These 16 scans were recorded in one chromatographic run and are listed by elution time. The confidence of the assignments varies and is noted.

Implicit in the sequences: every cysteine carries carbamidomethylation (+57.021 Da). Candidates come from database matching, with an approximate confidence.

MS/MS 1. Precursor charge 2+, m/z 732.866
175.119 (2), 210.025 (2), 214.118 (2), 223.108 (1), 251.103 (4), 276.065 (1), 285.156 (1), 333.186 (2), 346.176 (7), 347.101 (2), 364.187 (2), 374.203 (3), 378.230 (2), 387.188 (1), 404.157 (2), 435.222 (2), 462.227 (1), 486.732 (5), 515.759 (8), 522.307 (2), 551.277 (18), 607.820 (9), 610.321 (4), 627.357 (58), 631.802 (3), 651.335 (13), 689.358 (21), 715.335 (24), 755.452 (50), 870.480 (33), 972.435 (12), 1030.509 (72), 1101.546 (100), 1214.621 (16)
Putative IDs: {"YSIACDKPQQVR": "secure, 99%"}
Modifications: only the fixed ones; Monoisotopic mass: 1463.7191 Da; Observed mass: 1463.717 Da
Peak assignments: {"y1": 175.12, "a2": 223.11, "b2": 251.10, "int CD": 276.07, "b3-H2O": 346.18, "int ACD": 347.10, "b3": 364.19, "y6²⁺": 378.23, "int CDK": 404.16, "b4": 435.22, "y8²⁺": 515.76, "y9²⁺": 551.28, "y10²⁺": 607.82, "y5": 627.36, "y11²⁺": 651.34, "y6": 755.45, "y7": 870.48, "y8": 1030.51, "y9": 1101.55, "y10": 1214.62}

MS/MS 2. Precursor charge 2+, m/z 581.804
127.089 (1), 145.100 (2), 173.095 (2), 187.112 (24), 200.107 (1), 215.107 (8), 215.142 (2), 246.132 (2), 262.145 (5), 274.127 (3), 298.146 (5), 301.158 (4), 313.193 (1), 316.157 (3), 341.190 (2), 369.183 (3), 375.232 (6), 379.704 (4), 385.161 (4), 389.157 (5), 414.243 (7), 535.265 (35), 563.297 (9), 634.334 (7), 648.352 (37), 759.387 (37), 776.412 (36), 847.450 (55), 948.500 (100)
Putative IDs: {"N(deam)VTAQICIDK": "uncertain, 60%", "NVTAQICIDK as its M+1 isotope": "outside chance, 30%"}
Either deamidation, or the instrument picked a heavier isotope.
Observed mass: 1161.593 Da
Peak assignments, taking the likeliest candidate: {"int TA-CO": 145.10, "int TA": 173.10, "a2": 187.11, "int AQ": 200.11, "b2": 215.11, "int IC-CO": 246.13, "y2": 262.15, "int IC": 274.13, "b3-H2O": 298.15, "int TAQ": 301.16, "int AQI": 313.19, "b3": 316.16, "b4-H2O": 369.18, "y3": 375.23, "y6-H2O²⁺": 379.70, "int CID": 389.16, "int TAQI": 414.24, "y4": 535.27, "y5": 648.35, "y6-NH3": 759.39, "y6": 776.41, "y7": 847.45, "y8": 948.50}

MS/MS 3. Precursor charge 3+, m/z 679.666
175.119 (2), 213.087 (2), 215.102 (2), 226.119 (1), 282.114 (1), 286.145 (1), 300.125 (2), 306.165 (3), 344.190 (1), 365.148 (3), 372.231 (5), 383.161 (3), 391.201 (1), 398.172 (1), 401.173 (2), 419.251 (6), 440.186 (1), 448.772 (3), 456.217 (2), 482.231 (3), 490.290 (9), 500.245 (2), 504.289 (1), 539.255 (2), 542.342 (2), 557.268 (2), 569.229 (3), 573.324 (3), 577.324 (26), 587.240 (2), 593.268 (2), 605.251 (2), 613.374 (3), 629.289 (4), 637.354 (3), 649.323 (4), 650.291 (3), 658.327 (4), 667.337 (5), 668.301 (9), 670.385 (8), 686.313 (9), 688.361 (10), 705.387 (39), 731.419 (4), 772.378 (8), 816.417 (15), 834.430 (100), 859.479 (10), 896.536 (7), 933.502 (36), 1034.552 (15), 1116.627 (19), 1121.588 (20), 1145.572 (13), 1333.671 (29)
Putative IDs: {"VN(deam)ASTTEPNSTVEQSALMR as its M+1 isotope": "uncertain, 55%", "VNASTTEPNSTVEQSALMR as its M+2 isotope": "outside chance, 25%", "VNASTTEPN(deam)STVEQSALMR as its M+1 isotope": "outside chance, 5%"}
Either deamidation, or the instrument picked a heavier isotope.
Observed mass: 2035.976 Da (M+1 peak)
Peak assignments, taking the likeliest candidate: {"y1": 175.12, "b3": 286.15, "y2": 306.17, "y6-H2O²⁺": 344.19, "y3": 419.25, "b5-H2O": 456.22, "y4": 490.29, "b6-H2O": 557.27, "y5": 577.32, "y12-NH3²⁺": 658.33, "b7-H2O": 686.31, "y6-NH3": 688.36, "y6": 705.39, "y7-H2O": 816.42, "y7": 834.43, "y8": 933.50, "y9": 1034.55, "y10": 1121.59}

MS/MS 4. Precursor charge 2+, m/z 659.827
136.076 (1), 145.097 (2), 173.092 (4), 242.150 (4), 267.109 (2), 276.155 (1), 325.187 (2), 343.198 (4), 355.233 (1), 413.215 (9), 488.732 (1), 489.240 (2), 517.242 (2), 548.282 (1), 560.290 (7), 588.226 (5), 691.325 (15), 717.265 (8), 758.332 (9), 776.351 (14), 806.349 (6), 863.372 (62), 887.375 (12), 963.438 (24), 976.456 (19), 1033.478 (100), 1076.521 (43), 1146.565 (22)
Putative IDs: {"TAIGIGDMFHEK": "secure, 99%"}
Modifications: none; Monoisotopic mass: 1317.6387 Da; Observed mass: 1317.639 Da
Peak assignments: {"a2": 145.10, "b2": 173.09, "int AIG": 242.15, "int HE": 267.11, "y2": 276.16, "b4-H2O": 325.19, "b4": 343.20, "int AIGI": 355.23, "y3": 413.22, "y8²⁺": 488.73, "y9²⁺": 517.24, "y5": 691.33, "y6": 806.35, "y7": 863.37, "y8": 976.46, "y9": 1033.48, "y10": 1146.57}

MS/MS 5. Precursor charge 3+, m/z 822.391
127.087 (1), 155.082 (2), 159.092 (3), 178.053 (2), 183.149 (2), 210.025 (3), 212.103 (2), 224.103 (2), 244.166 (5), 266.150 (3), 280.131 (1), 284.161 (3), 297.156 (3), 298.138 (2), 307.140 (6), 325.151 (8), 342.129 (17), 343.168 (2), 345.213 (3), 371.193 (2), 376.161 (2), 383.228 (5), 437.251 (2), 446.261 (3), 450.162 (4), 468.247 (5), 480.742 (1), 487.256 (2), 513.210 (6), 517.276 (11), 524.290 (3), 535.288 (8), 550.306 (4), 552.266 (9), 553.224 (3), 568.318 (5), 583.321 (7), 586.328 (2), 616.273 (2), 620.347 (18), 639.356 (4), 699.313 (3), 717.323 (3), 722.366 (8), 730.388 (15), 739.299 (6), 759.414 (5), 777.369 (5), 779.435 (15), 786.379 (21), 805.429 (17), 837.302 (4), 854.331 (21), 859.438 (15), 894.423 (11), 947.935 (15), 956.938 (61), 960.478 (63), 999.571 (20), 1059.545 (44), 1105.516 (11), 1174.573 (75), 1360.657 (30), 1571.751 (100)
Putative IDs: {"GPSTPLPEDPNWN(deam)VTEFHTTPK": "probable, 90%"}
Modifications: deamidation on N13; Monoisotopic mass: 2464.1547 Da; Observed mass: 2464.151 Da
Peak assignments: {"a2": 127.09, "b2": 155.08, "immonium W": 159.09, "int PN": 212.10, "b3-H2O": 224.10, "y2": 244.17, "b4-H2O": 325.15, "int PED": 342.13, "y3": 345.21, "y4": 446.26, "y8²⁺": 480.74, "int DPNW": 513.21, "b6-H2O": 535.29, "int PLPED": 552.27, "int PEDPN": 553.22, "y5": 583.32, "y6": 730.39, "int PEDPNW": 739.30, "y13-H2O²⁺": 777.37, "y13²⁺": 786.38, "y7": 859.44, "b9": 894.42, "y16-H2O²⁺": 947.94, "y16²⁺": 956.94, "y8": 960.48, "y9": 1059.55, "b11": 1105.52, "y10": 1174.57, "y11": 1360.66, "y13": 1571.75}

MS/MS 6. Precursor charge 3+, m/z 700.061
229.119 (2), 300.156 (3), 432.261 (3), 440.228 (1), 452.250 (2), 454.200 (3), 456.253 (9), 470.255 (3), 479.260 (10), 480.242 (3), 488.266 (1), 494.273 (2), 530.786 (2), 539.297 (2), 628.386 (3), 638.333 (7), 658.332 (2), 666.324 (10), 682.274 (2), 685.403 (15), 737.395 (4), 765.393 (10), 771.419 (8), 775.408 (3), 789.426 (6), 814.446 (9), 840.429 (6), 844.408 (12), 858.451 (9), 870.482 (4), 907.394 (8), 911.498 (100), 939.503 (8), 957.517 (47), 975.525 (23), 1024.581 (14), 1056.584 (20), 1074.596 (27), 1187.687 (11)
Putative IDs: {"LSVHGPPTVSVLPEGPVWVK": "probable, 90%"}
Modifications: none; Monoisotopic mass: 2097.1623 Da; Observed mass: 2097.161 Da
Peak assignments: {"y3": 432.26, "int GPVW": 440.23, "y8²⁺": 456.25, "b10-H2O²⁺": 479.26, "int PEGPV": 480.24, "b10²⁺": 488.27, "b5": 494.27, "y5": 628.39, "int PEGPVW": 666.32, "y6": 685.40, "b8-H2O": 771.42, "b8": 789.43, "y7": 814.45, "b9-H2O": 870.48, "y8": 911.50, "b10-H2O": 957.52, "b10": 975.53, "y9": 1024.58, "b11-H2O": 1056.58, "b11": 1074.60, "b12": 1187.69}

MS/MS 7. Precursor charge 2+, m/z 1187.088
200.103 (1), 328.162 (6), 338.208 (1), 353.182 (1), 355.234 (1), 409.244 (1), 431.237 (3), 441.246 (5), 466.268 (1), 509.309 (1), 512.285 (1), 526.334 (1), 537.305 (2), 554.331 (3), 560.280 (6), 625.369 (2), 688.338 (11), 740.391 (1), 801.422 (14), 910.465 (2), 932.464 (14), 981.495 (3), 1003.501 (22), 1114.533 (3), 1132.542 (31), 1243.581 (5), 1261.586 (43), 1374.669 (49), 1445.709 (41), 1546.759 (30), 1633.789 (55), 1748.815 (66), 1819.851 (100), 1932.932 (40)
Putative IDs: {"AQQLLAN(deam)STALEEAMLQEQQR": "probable, 90%"}
Modifications: deamidation on N7; Monoisotopic mass: 2372.1642 Da; Observed mass: 2372.161 Da
Peak assignments: {"b2": 200.10, "b3": 328.16, "int QLL": 355.23, "y3": 431.24, "b4": 441.25, "a5": 526.33, "b5-NH3": 537.31, "b5": 554.33, "y4": 560.28, "b6": 625.37, "y5": 688.34, "b7": 740.39, "y6": 801.42, "b9-H2O": 910.47, "y7": 932.46, "b10-H2O": 981.50, "y8": 1003.50, "y9-H2O": 1114.53, "y9": 1132.54, "y10-H2O": 1243.58, "y10": 1261.59, "y11": 1374.67, "y12": 1445.71, "y13": 1546.76, "y14": 1633.79, "y15": 1748.82, "y16": 1819.85, "y17": 1932.93}

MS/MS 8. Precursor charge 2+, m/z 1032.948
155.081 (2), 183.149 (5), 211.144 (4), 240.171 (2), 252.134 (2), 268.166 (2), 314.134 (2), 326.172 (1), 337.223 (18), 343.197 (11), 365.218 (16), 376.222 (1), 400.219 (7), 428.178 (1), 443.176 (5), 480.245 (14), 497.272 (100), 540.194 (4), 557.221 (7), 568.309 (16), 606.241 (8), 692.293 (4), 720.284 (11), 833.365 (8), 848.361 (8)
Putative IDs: {"NPTDEYLEGMMSEAPGPIN": "probable, 90%"}
Modifications: none; Monoisotopic mass: 2063.8816 Da; Observed mass: 2063.881 Da
Peak assignments: {"int PG": 155.08, "int PI-CO": 183.15, "int PI": 211.14, "int PGP": 252.13, "int GPI": 268.17, "int PTD": 314.13, "y3-NH3": 326.17, "y3": 343.20, "int PGPI": 365.22, "y4": 400.22, "b4": 428.18, "int PTDE": 443.18, "y5-NH3": 480.25, "y5": 497.27, "b5-NH3": 540.19, "b5": 557.22, "y6": 568.31, "int PTDEY": 606.24, "a6": 692.29, "b6": 720.28, "b7": 833.37}

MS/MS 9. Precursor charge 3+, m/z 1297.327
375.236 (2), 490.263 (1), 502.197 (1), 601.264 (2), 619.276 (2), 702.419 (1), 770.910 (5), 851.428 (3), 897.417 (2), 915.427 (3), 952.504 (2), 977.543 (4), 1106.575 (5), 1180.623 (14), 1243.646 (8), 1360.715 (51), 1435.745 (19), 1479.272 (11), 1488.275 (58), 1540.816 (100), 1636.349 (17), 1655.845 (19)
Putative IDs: {"GVN(deam)VTM(ox)PAQPGTPPLSSTQLQIDPSLHEFQLVDLSR": "favoured, 80%", "something else": "outside chance, 20%"}
Observed mass: 3888.959 Da
Peak assignments: {"y3": 375.24, "y4": 490.26, "b6-H2O": 601.26, "b6": 619.28, "y6": 702.42, "y13²⁺": 770.91, "b9-CH4SO": 851.43, "b9-H2O": 897.42, "b9": 915.43, "y8": 977.54, "y9": 1106.58, "y10": 1243.65, "y24²⁺": 1360.72, "y27-H2O²⁺": 1479.27, "y27²⁺": 1488.28, "y13": 1540.82, "y30²⁺": 1636.35, "y14": 1655.85}

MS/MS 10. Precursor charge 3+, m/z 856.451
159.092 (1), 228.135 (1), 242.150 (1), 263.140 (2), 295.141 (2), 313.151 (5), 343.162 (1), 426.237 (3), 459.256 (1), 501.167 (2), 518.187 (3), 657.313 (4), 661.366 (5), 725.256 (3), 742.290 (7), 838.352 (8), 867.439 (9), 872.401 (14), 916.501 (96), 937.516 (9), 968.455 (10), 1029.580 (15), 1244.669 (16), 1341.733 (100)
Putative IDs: {"LNMDGNNLIQIPSQLPSTLEELK": "probable, 90%"}
Modifications: none; Monoisotopic mass: 2566.3313 Da; Observed mass: 2566.331 Da
Peak assignments: {"b2": 228.14, "int IQ": 242.15, "int PSQ-H2O": 295.14, "int PSQ": 313.15, "int QIPS": 426.24, "int PSTLEE": 657.31, "b7-NH3": 742.29, "b8": 872.40, "y8": 916.50, "b9-NH3": 968.46, "y9": 1029.58, "y11": 1244.67, "y12": 1341.73}

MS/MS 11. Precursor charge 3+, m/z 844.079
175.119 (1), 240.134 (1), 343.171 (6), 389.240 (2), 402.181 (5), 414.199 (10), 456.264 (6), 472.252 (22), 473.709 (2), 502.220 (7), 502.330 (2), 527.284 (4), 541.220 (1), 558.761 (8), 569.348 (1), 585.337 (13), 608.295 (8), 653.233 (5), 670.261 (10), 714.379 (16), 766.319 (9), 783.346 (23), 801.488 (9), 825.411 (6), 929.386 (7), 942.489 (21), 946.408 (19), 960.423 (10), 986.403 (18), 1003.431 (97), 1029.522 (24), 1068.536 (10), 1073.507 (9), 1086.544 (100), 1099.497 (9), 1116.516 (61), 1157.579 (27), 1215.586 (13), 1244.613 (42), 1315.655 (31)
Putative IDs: {"(carb)-HSLCELYGIVASAGSVEELPAER": "favoured, 80%", "something else": "outside chance, 20%"}
Observed mass: 2529.215 Da
Peak assignments: {"y1": 175.12, "y4": 472.25, "b7²⁺": 473.71, "b8²⁺": 502.22, "b4": 541.22, "b9²⁺": 558.76, "y5": 585.34, "b10²⁺": 608.30, "b5": 670.26, "y6": 714.38, "b6": 783.35, "y7-H2O": 825.41, "y8": 942.49, "b7": 946.41, "b8": 1003.43, "y9": 1029.52, "y10-H2O": 1068.54, "y10": 1086.54, "b9": 1116.52, "y11": 1157.58, "b10": 1215.59, "y12": 1244.61, "y13": 1315.66}

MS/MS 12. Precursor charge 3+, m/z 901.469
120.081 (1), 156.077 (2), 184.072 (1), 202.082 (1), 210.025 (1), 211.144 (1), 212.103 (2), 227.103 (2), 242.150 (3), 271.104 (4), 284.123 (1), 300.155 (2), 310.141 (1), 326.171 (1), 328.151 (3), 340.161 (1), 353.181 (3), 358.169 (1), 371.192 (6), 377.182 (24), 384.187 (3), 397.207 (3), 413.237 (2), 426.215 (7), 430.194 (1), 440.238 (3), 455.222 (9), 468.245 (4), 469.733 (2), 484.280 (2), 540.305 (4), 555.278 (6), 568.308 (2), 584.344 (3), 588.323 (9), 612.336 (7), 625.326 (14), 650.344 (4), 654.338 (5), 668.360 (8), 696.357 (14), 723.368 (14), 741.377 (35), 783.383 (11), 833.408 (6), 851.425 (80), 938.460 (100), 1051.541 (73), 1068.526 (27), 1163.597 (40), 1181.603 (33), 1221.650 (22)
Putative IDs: {"AGLELGAEPETIVNSGLISPEGLAIDH": "secure, 99%"}
Modifications: none; Monoisotopic mass: 2701.3810 Da; Observed mass: 2701.385 Da
Peak assignments: {"y1": 156.08, "int NS-H2O": 184.07, "int NS": 202.08, "int EP": 227.10, "b3": 242.15, "y2": 271.10, "int PEG": 284.12, "int GLE": 300.16, "int PET-H2O": 310.14, "int PET": 328.15, "b4-H2O": 353.18, "int VNSG": 358.17, "b4": 371.19, "y3": 384.19, "int PEGL": 397.21, "int GLEL": 413.24, "y8²⁺": 426.22, "y4": 455.22, "int PEGLA": 468.25, "y9²⁺": 469.73, "b5": 484.28, "int PETIV": 540.31, "y5": 568.31, "a7": 584.34, "b7": 612.34, "y6": 625.33, "int PETIVN": 654.34, "b8-H2O": 723.37, "b8": 741.38, "y8-H2O": 833.41, "y8": 851.43, "y9": 938.46, "y10": 1051.54, "b11": 1068.53, "b12-H2O": 1163.60, "b12": 1181.60, "y12": 1221.65}

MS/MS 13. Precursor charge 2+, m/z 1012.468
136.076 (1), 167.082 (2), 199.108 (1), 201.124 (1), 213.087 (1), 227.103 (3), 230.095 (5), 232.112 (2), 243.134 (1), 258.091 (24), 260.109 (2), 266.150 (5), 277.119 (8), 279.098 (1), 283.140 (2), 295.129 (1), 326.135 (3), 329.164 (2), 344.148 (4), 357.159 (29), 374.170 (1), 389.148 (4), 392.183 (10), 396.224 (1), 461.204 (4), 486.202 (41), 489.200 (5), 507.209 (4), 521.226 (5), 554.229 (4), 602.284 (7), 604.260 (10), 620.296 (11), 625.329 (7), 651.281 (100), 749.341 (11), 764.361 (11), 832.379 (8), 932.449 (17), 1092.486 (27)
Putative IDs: {"EVDYLETQNPALPCVEF": "secure, 99%"}
Modifications: only the fixed ones; Monoisotopic mass: 2022.9245 Da; Observed mass: 2022.921 Da
Peak assignments: {"immonium Y": 136.08, "a2": 201.12, "int PC-CO": 230.10, "int CV-CO": 232.11, "int LE": 243.13, "int PC": 258.09, "int CV": 260.11, "y2-H2O": 277.12, "int DY": 279.10, "int NPA": 283.14, "y2": 295.13, "b3-H2O": 326.14, "b3": 344.15, "int PCV": 357.16, "int CVE": 389.15, "int DYL": 392.18, "int NPAL": 396.22, "int PCVE": 486.20, "b4-H2O": 489.20, "b4": 507.21, "int DYLE": 521.23, "y4": 554.23, "b5-H2O": 602.28, "b5": 620.30, "y5": 651.28, "b6": 749.34, "y6": 764.36, "b7-H2O": 832.38, "y8": 932.45, "b9": 1092.49}

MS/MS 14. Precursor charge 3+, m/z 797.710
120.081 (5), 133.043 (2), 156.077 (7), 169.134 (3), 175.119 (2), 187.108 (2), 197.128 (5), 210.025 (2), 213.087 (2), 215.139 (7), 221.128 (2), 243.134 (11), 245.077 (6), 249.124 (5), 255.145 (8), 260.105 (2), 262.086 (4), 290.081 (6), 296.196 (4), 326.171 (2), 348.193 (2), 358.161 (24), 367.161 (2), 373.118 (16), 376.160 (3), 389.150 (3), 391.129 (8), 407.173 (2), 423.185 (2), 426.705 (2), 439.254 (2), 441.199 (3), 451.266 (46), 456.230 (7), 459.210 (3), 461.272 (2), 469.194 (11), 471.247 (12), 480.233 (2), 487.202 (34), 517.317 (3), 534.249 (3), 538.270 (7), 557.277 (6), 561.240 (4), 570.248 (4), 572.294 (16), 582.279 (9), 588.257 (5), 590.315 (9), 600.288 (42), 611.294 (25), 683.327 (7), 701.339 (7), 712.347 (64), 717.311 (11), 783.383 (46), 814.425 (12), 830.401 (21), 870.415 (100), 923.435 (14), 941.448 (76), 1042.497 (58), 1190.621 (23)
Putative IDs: {"IEDELITFVCETASATCPVVH": "secure, 98%"}
Modifications: only the fixed ones; Monoisotopic mass: 2390.1134 Da; Observed mass: 2390.108 Da
Peak assignments: {"immonium F": 120.08, "immonium C(cam)": 133.04, "y1": 156.08, "int PV-CO": 169.13, "int PV": 197.13, "a2": 215.14, "int TF-CO": 221.13, "b2": 243.13, "int ED": 245.08, "int TF": 249.12, "y2": 255.15, "int VC": 260.11, "int TC": 262.09, "int CE": 290.08, "int PVV": 296.20, "int TFV": 348.19, "b3": 358.16, "int CET-H2O": 373.12, "int VCE": 389.15, "int CET": 391.13, "int FVC": 407.17, "y8-H2O²⁺": 426.71, "y4": 451.27, "int CPVV": 456.23, "a4": 459.21, "int ITFV": 461.27, "b4-H2O": 469.19, "int DELI": 471.25, "b4": 487.20, "a5": 572.29, "b5-H2O": 582.28, "b5": 600.29, "y5": 611.29, "y6": 712.35, "y7": 783.38, "b7": 814.43, "y8": 870.42, "y9-H2O": 923.44, "y9": 941.45, "y10": 1042.50}

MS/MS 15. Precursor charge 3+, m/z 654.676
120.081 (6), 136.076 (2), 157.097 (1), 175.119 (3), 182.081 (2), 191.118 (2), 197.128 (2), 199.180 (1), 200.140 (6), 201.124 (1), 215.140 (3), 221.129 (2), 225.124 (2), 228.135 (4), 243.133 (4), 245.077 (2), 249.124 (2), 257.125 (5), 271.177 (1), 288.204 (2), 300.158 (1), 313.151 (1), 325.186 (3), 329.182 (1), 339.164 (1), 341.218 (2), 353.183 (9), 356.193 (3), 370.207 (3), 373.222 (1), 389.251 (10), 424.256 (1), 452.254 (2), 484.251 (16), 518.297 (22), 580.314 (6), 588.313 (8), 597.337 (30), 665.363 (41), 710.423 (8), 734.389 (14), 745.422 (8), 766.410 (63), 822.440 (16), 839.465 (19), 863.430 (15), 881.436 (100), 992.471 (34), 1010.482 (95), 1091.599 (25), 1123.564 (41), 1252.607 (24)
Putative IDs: {"NIQQIIEIEDTFETLR": "secure, 99%"}
Modifications: none; Monoisotopic mass: 1961.0106 Da; Observed mass: 1961.006 Da
Peak assignments: {"immonium F": 120.08, "y1": 175.12, "int TL-H2O": 197.13, "a2": 200.14, "int TL": 215.14, "int TF-CO": 221.13, "int IE-H2O": 225.12, "b2": 228.14, "int IE": 243.13, "int ED": 245.08, "int TF": 249.12, "int QQ": 257.13, "y2-NH3": 271.18, "y2": 288.20, "b3-NH3": 339.16, "b3": 356.19, "int IQQ": 370.21, "y3": 389.25, "b4": 484.25, "y4": 518.30, "b5-NH3": 580.31, "b5": 597.34, "y5": 665.36, "b6": 710.42, "y6": 766.41, "b7-NH3": 822.44, "b7": 839.47, "y7-H2O": 863.43, "y7": 881.44, "y8-H2O": 992.47, "y8": 1010.48, "y9": 1123.56, "y10": 1252.61}

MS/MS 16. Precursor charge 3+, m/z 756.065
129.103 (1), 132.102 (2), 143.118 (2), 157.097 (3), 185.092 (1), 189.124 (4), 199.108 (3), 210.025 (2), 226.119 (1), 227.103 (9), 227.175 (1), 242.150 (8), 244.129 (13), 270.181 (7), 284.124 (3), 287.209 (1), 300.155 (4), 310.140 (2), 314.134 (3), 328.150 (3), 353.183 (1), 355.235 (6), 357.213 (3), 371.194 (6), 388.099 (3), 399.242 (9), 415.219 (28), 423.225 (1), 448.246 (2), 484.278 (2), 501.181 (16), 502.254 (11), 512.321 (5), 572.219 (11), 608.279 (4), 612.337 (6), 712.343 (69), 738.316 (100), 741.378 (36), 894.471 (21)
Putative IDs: {"AGLELGAEPETIVNSGLISPEGL": "probable, 90%"}
Modifications: none; Monoisotopic mass: 2265.1740 Da; Observed mass: 2265.173 Da
Peak assignments: {"y1": 132.10, "y2": 189.12, "b3": 242.15, "int PEG": 284.12, "y3-H2O": 300.16, "int PET-H2O": 310.14, "int SPE": 314.13, "int PET": 328.15, "b4-H2O": 353.18, "b4": 371.19, "y4": 415.22, "b5": 484.28, "y5": 502.25, "b7": 612.34, "b8": 741.38}

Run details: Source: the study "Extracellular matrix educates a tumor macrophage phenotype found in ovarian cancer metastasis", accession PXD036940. This sample is of Homo sapiens origin. Sample details: clinical group: ovarian cancer metastasis; extract: ECM enrichment, urea solubilization, trypsin digest. The protein sample was treated with trypsin for digestion. Spectra were acquired on Q Exactive.